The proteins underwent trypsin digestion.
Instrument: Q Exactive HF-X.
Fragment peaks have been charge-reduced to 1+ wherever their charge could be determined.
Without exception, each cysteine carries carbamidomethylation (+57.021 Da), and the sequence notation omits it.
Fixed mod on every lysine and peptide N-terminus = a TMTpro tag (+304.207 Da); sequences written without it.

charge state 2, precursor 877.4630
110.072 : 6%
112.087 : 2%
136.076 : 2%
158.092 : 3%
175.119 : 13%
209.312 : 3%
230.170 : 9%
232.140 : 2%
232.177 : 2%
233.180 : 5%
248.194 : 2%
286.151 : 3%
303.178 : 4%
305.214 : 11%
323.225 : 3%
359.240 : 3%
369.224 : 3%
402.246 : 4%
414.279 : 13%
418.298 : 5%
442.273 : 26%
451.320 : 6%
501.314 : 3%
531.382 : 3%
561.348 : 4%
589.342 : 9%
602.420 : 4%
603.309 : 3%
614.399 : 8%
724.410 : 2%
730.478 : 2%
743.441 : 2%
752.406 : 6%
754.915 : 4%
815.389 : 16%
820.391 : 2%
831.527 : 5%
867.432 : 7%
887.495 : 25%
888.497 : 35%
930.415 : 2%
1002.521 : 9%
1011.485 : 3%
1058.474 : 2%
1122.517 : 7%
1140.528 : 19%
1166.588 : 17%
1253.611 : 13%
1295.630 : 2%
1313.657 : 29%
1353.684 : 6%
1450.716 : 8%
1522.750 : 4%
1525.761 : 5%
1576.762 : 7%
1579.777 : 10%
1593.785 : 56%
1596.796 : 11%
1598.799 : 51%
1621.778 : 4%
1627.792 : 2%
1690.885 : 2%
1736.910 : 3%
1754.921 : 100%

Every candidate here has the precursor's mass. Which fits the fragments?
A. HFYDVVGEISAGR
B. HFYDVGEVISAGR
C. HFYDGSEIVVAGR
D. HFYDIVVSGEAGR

Result: C, HFYDGSEIVVAGR. Count the b and y ions that match: 10 for A, 10 for B, 16 for C and 10 for D.

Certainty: 99%
Labelled peaks:
b(1) 442.273
y(9) 887.495
b(7) 1140.528
b(8) 1253.611
a(1) 414.279
y(1) 175.119
tag ion 305.214
b(2) 589.342
y(10) 1002.521
y(6) 614.399
b(7)-18 1122.517
b(4) 867.432
b(3) 752.406
imm H 110.072
y(4) 402.246
y(3) 303.178
a(2) 561.348
y(1)-17 158.092
y(5) 501.314
b(6) 1011.485
y(3)-17 286.151
y(12)-17 1295.630
y(2) 232.140
imm Y 136.076
y(7) 743.441
a(3) 724.410
imm R-17 112.087